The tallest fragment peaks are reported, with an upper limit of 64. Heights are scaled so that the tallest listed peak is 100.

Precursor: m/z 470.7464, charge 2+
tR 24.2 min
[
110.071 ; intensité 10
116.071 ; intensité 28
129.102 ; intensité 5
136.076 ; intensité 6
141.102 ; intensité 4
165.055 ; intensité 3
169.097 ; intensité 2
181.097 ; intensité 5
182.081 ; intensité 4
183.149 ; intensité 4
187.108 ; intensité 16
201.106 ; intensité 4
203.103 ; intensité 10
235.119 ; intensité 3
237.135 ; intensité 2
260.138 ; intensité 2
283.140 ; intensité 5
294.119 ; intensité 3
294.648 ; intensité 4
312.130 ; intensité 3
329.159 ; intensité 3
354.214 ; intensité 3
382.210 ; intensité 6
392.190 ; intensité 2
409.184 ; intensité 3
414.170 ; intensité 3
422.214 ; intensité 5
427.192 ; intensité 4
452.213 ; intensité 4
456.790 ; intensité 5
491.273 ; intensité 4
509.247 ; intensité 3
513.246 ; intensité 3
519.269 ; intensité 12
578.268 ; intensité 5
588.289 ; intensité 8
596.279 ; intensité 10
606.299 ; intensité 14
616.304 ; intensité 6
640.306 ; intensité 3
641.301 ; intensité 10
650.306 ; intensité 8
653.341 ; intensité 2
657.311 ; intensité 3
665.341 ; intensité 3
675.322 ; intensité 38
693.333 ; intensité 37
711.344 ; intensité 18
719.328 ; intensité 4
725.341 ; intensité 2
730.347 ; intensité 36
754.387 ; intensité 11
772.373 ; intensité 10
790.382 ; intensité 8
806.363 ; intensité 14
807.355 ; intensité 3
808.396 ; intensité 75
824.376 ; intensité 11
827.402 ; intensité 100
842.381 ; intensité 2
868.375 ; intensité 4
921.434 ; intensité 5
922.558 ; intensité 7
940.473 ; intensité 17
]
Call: LPNGRDTPA [98%]
Calculated monoisotopic mass: 939.4774 Da
Explained intensity: 30%
Bond coverage: 6 of 8
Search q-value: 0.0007
Protein: Glycogen synthase kinase-3 beta (GSK3B, P49841)
Measured neutral mass: 939.478 Da
Ion assignments:
169.097: y2-H2O
183.149: a2
187.108: y2
329.159: int. GRD
354.214: a4
382.210: b4
616.304: y6
641.301: int. PNGRDT
653.341: b6
730.347: y7
754.387: b7
827.402: y8

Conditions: The sample comes from Homo sapiens. Sample conditions: material: primary tumor tissue (colon); clinical group: colorectal adenocarcinoma; extract: HLA class I peptides (W6/32 immunoprecipitation). The analysis was done without digesting the sample with a protease. These spectra were measured on Orbitrap Ascend.